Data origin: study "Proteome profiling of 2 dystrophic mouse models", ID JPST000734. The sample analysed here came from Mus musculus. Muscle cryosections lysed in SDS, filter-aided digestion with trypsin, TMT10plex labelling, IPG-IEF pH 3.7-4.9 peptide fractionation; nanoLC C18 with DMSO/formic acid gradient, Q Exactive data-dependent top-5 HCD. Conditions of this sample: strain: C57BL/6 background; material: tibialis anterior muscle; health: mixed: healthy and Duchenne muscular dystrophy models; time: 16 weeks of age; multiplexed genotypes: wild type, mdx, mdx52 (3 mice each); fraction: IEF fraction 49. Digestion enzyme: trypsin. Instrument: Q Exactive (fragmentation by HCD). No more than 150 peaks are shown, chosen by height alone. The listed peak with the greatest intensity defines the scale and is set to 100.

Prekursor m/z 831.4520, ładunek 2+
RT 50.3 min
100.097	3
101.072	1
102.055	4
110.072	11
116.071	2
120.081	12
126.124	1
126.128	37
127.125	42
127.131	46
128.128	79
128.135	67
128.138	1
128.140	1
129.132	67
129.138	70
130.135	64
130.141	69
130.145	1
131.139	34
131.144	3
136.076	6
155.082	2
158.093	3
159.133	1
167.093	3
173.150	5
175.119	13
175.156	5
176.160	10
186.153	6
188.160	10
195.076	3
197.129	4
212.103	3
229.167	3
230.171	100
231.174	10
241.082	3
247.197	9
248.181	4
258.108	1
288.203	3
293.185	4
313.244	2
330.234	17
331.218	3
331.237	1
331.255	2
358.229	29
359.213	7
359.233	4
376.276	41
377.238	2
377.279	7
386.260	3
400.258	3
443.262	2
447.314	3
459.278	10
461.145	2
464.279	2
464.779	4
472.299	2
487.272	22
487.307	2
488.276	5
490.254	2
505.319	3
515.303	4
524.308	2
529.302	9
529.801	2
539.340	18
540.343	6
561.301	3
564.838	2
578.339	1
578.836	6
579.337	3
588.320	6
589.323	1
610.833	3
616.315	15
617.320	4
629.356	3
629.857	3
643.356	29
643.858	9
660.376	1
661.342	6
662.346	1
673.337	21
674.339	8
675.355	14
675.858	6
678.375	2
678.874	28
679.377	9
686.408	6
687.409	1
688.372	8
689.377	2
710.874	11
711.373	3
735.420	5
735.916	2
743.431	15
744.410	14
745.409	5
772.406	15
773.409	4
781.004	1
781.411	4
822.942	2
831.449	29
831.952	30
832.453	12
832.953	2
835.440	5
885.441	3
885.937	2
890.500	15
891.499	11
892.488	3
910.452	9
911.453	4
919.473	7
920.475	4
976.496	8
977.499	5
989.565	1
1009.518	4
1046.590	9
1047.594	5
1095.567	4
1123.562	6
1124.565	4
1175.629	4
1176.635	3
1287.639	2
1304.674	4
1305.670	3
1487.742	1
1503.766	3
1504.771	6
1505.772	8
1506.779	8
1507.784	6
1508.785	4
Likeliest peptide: [TMT6plex]-QEEGVFGFYK[TMT6plex], 99%
Molecular formula: C73[13C]8H118N14[15N]2O21 | Calculated monoisotopic mass: 1660.8867 Da | Error: +1.7 ppm | Explained intensity: 74% | Taxon: Mus musculus | Precursor neutral mass: 1660.889 Da | Residues whose order the peaks leave open: none
Assignments:
101.072	imm. Q
102.055	imm. E
120.081	imm. F
126.124	reporter
126.128	reporter
127.125	reporter
127.131	reporter
128.128	reporter
128.135	reporter
128.138	reporter
128.140	reporter
129.132	reporter
129.138	reporter
130.135	reporter
130.141	reporter
130.145	reporter
131.139	reporter
131.144	reporter
136.076	imm. Y
230.171	cleaved tag
231.174	cleaved tag 13C
330.234	a1
331.237	a1 13C
358.229	b1
359.233	b1 13C
376.276	y1
377.279	y1 13C
459.278	a2
487.272	b2
488.276	b2 13C
539.340	y2
540.343	y2 13C
588.320	y8^2
616.315	b3
617.320	b3 13C
673.337	b4
674.339	b4 13C
686.408	y3
687.409	y3 13C
743.431	y4
744.410	a5
745.409	a5 13C
772.406	b5
773.409	b5 13C
822.942	precursor-NH3^2
831.449	precursor^2
831.952	precursor^2 13C
832.453	precursor^2 13C2
832.953	precursor^2 13C3
890.500	y5
891.499	y5 13C
919.473	b6
920.475	b6 13C
976.496	b7
977.499	b7 13C
989.565	y6
1046.590	y7
1047.594	y7 13C
1095.567	a8
1123.562	b8
1124.565	b8 13C
1175.629	y8
1176.635	y8 13C
1287.639	y9-NH3
1304.674	y9
1305.670	y9 13C